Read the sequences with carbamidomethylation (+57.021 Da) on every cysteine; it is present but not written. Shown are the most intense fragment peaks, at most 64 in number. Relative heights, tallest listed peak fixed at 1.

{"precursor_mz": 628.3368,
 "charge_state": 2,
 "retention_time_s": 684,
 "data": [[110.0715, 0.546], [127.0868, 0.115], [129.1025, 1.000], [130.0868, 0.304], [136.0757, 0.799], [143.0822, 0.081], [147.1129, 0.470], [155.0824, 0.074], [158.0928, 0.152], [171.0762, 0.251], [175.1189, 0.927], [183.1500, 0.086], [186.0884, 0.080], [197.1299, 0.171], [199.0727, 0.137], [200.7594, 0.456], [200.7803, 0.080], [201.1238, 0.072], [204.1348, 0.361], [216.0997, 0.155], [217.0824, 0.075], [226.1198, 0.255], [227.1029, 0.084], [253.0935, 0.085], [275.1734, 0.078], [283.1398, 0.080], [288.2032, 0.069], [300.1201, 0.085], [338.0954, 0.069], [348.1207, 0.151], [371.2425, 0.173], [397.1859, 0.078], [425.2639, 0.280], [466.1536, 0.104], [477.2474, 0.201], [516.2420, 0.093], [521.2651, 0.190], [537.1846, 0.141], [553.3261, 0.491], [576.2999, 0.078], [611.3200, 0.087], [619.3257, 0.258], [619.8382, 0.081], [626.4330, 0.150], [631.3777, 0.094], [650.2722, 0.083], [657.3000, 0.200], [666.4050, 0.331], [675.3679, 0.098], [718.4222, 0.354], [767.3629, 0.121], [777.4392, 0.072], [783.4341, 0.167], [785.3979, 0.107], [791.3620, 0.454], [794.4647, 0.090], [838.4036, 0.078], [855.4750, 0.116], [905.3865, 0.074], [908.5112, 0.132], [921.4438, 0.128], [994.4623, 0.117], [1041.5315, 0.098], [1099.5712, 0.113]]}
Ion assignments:
147.1129 y1+
204.1348 y2+
631.3777 y7+
855.4750 y9+
1041.5315 y11+
521.2651 y11++
767.3629 b8+
838.4036 b9+
129.1025 y1-H2O+
130.0868 y1-NH3+
197.1299 b2-H2O+
921.4438 b10-H2O+
619.3257 parent-H2O++
110.0715 imm. H
Best hit: ITADHSAAATLGK
P(correct): 99%
Runners-up: nothing close
Mods: none; Calculated monoisotopic mass: 1254.6568 Da; Mass error: +1.8 ppm; Cleavages seen: 7 of 12; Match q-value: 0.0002; Measured neutral mass: 1254.659 Da; Residues the ladder does not order: I1-T2, A3-D4, H5-S6, T10-L11

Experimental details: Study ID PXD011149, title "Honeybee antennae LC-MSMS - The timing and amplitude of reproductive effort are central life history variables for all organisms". The specimen is from Apis mellifera. Proteins were cut into peptides with trypsin. Instrument: Q Exactive.